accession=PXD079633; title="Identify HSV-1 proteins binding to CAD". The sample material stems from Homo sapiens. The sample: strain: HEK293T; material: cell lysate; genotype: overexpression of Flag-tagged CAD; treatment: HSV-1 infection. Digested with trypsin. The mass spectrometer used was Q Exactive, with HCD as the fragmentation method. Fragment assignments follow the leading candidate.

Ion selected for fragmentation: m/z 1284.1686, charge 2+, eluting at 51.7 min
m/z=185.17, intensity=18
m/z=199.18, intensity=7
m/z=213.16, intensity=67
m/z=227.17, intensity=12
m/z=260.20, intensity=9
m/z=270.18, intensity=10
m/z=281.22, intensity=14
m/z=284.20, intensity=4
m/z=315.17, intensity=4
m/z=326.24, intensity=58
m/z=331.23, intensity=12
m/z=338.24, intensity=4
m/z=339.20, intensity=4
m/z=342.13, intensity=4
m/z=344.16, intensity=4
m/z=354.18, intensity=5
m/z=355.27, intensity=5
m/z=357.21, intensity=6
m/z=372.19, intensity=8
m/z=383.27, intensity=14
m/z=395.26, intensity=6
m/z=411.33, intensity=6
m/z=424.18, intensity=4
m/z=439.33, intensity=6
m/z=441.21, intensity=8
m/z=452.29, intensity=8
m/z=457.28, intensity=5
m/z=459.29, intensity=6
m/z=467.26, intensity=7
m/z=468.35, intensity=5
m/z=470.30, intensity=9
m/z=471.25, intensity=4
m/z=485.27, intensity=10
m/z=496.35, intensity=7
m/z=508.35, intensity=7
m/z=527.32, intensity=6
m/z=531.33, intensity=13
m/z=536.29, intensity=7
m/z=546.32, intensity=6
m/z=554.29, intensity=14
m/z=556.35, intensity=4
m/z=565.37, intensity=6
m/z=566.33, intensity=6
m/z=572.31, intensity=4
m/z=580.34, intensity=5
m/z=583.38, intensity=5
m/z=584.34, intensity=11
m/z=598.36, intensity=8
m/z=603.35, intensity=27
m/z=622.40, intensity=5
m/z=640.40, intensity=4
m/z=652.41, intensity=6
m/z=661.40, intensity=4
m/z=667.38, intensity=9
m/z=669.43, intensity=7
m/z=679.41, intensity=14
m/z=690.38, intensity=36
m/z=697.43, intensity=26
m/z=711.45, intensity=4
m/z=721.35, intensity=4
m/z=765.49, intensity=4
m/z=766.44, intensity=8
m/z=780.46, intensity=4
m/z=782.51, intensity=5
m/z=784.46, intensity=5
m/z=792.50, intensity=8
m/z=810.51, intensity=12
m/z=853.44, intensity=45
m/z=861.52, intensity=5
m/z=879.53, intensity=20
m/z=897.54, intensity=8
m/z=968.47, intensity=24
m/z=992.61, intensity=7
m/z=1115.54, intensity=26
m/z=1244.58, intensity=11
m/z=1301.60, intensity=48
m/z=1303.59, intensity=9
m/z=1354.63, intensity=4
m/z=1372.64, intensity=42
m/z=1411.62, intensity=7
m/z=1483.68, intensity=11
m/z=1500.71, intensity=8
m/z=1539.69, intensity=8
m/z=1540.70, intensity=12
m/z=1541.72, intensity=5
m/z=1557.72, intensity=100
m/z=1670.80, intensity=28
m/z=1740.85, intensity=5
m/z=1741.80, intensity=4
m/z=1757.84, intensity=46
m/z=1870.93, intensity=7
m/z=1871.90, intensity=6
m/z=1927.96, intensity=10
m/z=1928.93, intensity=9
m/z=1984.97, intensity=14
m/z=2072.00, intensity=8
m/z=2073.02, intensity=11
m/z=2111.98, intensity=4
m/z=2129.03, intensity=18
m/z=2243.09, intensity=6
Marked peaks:
1557.72  y15+
213.16  b2+
326.24  b3+
1301.60  y12+
1757.84  y17+
853.44  y8+
1372.64  y13+
690.38  y7+
1670.80  y16+
603.35  y6+
697.43  b8+
1115.54  y10+
968.47  y9+
879.53  b10-H2O+
2129.03  y22+
185.17  a2+
1984.97  y20+
679.41  b8-H2O+
227.17  internal LI
331.23  y3+
810.51  b9+
1540.70  y15-NH3+
2073.02  y21+ isotope
1483.68  y14-NH3+
1244.58  y11+
1927.96  y19+
260.20  y2+
792.50  b9-H2O+
897.54  b10+
2072.00  y21+
1500.71  y14+
1870.93  y18+
199.18  internal LI-CO
669.43  a8+
496.35  b5+
992.61  b11-H2O+
411.33  a4+
459.29  y4+
546.32  y5+
439.33  b4+
565.37  b6-H2O+
782.51  a9+
622.40  b7-H2O+
583.38  b6+
468.35  a5+
315.17  internal LGSG
640.40  b7+
2111.98  y22-NH3+
284.20  internal ILG
344.16  internal GSQA
1354.63  y13-H2O+
Peptide: VLILGSGGLSIGQAGEFDYSGSQAIK
Probability correct: 99%
Chemical formula: C114H183N29O38
Error: -2.0 ppm
Cleavages seen: 23 of 25
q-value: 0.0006
From protein: Multifunctional protein CAD (CAD, P27708)
Protein positions: 396-421
Species: Homo sapiens
Order not fixed by the main ion series: V1-L2, I25-K26